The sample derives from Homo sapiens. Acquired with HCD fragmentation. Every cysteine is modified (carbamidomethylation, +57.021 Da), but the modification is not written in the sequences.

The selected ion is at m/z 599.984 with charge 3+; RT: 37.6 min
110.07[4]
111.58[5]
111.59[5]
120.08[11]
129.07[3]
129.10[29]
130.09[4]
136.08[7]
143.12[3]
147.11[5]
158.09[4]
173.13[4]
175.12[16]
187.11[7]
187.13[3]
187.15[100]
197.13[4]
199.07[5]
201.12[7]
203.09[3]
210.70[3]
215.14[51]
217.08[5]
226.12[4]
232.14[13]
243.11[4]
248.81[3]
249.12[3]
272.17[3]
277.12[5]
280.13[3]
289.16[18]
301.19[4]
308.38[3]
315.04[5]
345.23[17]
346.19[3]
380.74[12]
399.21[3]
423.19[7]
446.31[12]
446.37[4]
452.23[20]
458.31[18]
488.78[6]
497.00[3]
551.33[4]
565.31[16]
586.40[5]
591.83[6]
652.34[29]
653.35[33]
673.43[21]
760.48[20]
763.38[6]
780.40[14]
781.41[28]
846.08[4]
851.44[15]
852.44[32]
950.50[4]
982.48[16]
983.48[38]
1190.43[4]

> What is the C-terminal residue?
Arginine [R].

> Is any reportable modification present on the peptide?
Yes. Present: oxidation on M8.

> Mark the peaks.
136.08 -> Imm-Y, 158.09 -> y1-NH3, 175.12 -> y1, 232.14 -> y2, 289.16 -> y3, 452.23 -> y4, 565.31 -> y5, 652.34 -> y6, 763.38 -> y7-NH3, 780.40 -> y7, 851.44 -> y8

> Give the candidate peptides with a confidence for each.
WSALKTLM[+15.9949]AQSIYGGR [highly likely]

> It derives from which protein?
Cytoplasmic dynein 1 heavy chain 1 (DYNC1H1, Q14204), residues 4240 to 4255.

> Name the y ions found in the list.
y1, y2, y3, y4, y5, y6, y7 and y8.